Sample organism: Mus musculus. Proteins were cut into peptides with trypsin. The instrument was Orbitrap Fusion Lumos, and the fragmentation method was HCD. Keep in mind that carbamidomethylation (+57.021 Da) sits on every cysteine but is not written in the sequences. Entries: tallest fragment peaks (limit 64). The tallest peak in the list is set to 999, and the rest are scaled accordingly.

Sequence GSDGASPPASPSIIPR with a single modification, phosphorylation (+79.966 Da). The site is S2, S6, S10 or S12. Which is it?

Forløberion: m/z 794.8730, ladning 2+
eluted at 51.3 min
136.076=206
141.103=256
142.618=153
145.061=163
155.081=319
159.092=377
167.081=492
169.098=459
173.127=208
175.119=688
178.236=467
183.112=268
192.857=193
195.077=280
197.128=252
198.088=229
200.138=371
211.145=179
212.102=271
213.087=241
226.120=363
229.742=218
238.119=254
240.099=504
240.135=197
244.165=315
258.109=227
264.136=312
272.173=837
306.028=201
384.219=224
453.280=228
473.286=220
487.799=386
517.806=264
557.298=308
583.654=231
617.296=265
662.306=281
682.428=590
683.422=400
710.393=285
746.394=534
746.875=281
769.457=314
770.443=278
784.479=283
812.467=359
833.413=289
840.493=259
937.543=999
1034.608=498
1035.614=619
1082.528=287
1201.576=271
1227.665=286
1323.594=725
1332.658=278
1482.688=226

Site = S6; peptide = GSDGAS(+79.97)PPASPSIIPR. Looking at b2 at 145.061 and y11 at 1201.576, the match is with S6, not with S2. Looking at y7 at 769.457, y9 at 937.543 and y10 at 1034.608, the match is with S6, not with S10. The modification must be on S6, not on S12, to fit y6 at 682.428, y9 at 937.543 and y10 at 1034.608.

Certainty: 95%
Peak annotations:
937.543  y9
272.173  y2
175.119  y1
1035.614  y10 iso1
682.428  y6
1034.608  y10
769.457  y7
1201.576  y11
517.806  y10^2+
840.493  y8
145.061  b2